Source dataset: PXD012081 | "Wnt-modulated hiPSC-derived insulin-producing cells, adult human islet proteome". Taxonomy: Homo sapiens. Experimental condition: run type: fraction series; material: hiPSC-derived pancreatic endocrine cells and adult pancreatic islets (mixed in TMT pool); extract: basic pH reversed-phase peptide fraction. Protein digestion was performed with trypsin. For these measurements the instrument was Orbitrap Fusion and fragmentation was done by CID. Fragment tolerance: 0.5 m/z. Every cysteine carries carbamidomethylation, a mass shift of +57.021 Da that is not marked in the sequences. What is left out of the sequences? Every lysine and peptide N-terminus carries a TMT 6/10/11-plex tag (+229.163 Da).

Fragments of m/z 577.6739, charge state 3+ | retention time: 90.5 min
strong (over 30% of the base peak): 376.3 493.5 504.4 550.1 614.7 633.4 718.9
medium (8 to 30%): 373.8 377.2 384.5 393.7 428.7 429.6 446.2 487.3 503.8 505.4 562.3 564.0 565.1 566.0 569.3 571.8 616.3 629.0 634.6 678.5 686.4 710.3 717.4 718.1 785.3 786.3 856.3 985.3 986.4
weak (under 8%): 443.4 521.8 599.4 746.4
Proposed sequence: QLQSVAELEQK, probability 99%
Cleavages seen: 8 of 10
Taxon: Homo sapiens
Neutral mass: 1730.000 Da
Peak labels: y_1 at 376.3, y_2 at 504.4, y_3 at 633.4, y_4 at 746.4, y_4++ at 373.8, b_3 at 599.4, b_4 at 686.4, b_5 at 785.3, b_5++ at 393.7, b_6 at 856.3, b_6++ at 428.7, b_7++ at 493.5, b_8++ at 550.1, b_9++ at 614.7, y_2-NH3 at 487.3, y_3-NH3 at 616.3, a_2 at 443.4, b_10++ or y_10-H2O++ at 678.5, precursor-H2O+++ at 571.8, y_1 M+1 at 377.2, y_2 M+1 at 505.4, b_5 M+1 at 786.3